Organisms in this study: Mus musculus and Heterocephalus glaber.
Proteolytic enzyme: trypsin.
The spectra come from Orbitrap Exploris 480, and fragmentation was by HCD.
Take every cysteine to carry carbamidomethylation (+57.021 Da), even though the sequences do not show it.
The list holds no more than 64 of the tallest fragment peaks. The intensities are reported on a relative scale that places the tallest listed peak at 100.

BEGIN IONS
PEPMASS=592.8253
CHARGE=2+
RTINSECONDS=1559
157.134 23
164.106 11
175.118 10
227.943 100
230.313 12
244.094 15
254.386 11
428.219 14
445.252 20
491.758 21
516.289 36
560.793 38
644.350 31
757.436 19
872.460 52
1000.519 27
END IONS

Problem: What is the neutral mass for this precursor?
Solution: M = (m/z − 1.00728) × 2 = 1183.636 Da.

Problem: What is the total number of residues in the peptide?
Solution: 11 residues.

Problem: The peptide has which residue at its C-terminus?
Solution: Arginine (R)

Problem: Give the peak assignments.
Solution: 175.118 y1, 445.252 y4, 516.289 y5, 644.350 y6, 757.436 y7, 872.460 y8, 1000.519 y9, 428.219 b4, 491.758 y9-H2O^2, 157.134 a2, 244.094 int. QD

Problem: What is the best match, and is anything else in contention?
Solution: ALQDLQAAQAR
Confidence in the match: 99%

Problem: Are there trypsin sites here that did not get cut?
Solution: None present.

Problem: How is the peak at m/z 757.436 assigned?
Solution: m/z: 757.436 | Ion: y7 | Description: the last 7 residues (LQAAQAR), charge 1+

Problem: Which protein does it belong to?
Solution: KN motif and ankyrin repeat domain-containing protein 2 (Kank2, A0AAX6RXG1, Heterocephalus glaber), residues 302 to 312 (not unique: other genes encoding it, 1).

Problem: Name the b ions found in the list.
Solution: b4.